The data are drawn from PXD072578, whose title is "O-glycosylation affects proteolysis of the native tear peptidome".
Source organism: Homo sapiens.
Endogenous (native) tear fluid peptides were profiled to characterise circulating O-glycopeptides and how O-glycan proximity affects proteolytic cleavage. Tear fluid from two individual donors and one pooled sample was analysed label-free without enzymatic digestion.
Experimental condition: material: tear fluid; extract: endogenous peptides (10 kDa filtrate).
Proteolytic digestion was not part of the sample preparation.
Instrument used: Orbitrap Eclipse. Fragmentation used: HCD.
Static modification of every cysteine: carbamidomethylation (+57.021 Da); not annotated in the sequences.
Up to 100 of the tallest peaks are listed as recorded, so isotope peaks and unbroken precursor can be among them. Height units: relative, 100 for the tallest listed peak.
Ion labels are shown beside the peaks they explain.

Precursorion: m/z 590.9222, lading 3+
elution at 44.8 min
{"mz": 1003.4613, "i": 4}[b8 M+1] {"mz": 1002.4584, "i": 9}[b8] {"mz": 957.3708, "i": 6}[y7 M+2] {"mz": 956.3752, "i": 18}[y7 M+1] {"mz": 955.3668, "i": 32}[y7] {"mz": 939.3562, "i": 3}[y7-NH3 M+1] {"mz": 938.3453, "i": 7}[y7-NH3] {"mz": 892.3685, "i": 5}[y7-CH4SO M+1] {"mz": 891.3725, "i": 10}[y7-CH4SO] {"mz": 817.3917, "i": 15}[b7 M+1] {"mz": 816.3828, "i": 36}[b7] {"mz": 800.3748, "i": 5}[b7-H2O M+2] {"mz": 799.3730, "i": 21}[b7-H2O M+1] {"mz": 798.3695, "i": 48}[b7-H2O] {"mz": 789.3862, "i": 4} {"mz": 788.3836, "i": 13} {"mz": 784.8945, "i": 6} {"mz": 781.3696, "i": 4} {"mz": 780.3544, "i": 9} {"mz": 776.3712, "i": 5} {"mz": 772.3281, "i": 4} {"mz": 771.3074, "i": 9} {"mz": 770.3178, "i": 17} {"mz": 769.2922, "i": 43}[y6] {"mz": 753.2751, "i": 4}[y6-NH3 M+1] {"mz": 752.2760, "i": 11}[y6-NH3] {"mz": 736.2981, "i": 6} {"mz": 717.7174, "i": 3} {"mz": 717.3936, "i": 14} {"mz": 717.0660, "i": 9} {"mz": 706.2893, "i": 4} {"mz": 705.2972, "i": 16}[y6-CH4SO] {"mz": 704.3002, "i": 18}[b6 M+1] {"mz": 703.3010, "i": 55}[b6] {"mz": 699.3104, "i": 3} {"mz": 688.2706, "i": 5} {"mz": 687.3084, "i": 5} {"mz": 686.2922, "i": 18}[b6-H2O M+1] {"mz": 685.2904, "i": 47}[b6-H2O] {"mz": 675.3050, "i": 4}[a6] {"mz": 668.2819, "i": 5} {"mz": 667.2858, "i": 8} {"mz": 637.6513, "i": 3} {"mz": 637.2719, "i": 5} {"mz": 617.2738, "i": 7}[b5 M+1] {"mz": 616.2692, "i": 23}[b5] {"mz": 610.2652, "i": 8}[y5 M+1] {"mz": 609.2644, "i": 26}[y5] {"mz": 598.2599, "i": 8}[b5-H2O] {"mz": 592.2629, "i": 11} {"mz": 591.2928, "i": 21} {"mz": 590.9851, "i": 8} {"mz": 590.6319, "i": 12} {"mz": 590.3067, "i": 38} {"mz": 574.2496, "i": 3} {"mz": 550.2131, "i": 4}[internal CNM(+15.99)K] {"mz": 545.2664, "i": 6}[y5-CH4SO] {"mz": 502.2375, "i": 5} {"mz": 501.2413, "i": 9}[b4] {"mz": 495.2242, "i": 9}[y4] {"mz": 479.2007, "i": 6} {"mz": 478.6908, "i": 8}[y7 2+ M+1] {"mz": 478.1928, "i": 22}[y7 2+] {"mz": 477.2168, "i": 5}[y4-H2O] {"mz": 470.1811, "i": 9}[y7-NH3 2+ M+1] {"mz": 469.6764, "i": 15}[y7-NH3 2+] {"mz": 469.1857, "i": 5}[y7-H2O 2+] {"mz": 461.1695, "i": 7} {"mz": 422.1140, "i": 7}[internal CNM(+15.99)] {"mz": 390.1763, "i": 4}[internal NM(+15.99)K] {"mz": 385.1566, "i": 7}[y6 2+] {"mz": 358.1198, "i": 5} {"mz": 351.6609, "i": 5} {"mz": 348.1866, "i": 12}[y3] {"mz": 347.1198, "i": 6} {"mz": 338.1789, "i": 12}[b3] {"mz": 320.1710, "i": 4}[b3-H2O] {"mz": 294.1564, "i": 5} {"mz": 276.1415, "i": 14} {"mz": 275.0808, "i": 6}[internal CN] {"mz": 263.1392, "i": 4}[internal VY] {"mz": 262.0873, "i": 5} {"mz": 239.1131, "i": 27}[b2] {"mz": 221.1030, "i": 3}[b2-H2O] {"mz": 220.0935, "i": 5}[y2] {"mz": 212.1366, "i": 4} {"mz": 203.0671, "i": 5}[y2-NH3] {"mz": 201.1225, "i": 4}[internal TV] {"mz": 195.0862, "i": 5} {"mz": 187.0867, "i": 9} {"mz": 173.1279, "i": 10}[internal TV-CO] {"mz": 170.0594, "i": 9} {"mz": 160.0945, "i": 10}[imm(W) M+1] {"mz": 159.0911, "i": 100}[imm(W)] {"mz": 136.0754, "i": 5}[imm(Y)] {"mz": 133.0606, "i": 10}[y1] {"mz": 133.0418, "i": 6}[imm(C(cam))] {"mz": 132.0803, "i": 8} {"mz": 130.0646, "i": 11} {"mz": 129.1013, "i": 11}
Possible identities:
1. HTVYDSIWCNM(+15.99)KSN, probability 99%
Calculated monoisotopic mass: 1769.7501 Da
Mass error: -3.0 ppm
From protein: Mammaglobin-B (SCGB2A1, O75556)
Position in protein: 82-95
Precursor neutral mass: 1769.745 Da
Residues whose order the peaks leave open: H1-T2